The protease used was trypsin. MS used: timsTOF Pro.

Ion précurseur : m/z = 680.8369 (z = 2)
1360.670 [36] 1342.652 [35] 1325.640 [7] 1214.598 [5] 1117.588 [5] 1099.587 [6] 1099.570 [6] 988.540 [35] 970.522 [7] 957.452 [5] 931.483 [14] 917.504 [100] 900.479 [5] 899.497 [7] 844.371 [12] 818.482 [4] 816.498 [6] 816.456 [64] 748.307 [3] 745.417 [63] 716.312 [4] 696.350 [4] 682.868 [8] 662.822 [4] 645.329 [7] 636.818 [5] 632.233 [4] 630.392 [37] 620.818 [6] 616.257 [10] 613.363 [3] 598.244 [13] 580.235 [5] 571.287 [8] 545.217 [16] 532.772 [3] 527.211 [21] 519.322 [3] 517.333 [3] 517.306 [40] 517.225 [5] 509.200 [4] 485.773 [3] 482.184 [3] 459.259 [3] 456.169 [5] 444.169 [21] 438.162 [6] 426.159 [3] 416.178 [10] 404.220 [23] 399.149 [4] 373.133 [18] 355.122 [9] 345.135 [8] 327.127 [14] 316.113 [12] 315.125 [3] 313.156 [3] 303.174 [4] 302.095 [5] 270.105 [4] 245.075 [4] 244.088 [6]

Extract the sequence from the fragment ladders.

The neutral mass calculated from the precursor m/z 680.8369 and charge 2+ is 1359.659 Da.

For the y series, read from the C-terminus and start from water plus a proton (19.018):
y2 303.174: +284.156 = possibly Q + R (order not shown)
y3 404.220: +101.046 = T
y4 517.306: +113.086 = L/I
y5 630.392: +113.086 = L/I
y6 745.417: +115.025 = D
y7 816.456: +71.039 = A
y8 917.504: +101.048 = T
y9 988.540: +71.036 = A
y10 1117.588: +129.048 = E
From: last y ion; to: whole peptide (MH+); difference: 243.08 = possibly D + Q, or E + N (order not shown)

b series, read from the N-terminus, beginning at a proton (1.007):
b ion 244.088: +243.081 = possibly D + Q, or E + N (order not shown)
b ion 373.133: +129.045 = E
b ion 444.169: +71.036 = A
b ion 545.217: +101.048 = T
b ion 616.257: +71.040 = A
b ion 844.371: +228.114 = possibly D + L/I, or E + V (order not shown)
b ion 957.452: +113.081 = L/I
Last b ion to MH+ minus water: 385.20 = a stretch that the mass alone does not identify

These steps get as far as [243.081 Da]EATADLLT[284.156 Da], leaving the gaps open. L is written for L/I.

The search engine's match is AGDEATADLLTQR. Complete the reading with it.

Gap 243.081 -> AGD (243.086)
Gap 284.156 -> QR (284.160)
The peptide's calculated mass is 1359.663 Da.

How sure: secure
Fragment assignments: b3+ 244.088, int DE 245.075, int GDE 302.095, y2+ 303.174, int DEA 316.113, b4-H2O+ 355.122, b4+ 373.133, y3+ 404.220, a5+ 416.178, b5-H2O+ 426.159, b5+ 444.169, y8++ 459.259, y9-H2O++ 485.773, a6+ 517.225, y4+ 517.306, b6-H2O+ 527.211, b6+ 545.217, b7-H2O+ 598.244, y5-NH3+ 613.363, b7+ 616.257, y5+ 630.392, y12-NH3++ 636.818, y12++ 645.329, y6+ 745.417, y7+ 816.456, b9+ 844.371, y8-H2O+ 899.497, y8-NH3+ 900.479, y8+ 917.504, b10+ 957.452, y9-H2O+ 970.522, y9+ 988.540, y10-H2O+ 1099.570, y10+ 1117.588, y11-H2O+ 1214.598, prec+ 1360.670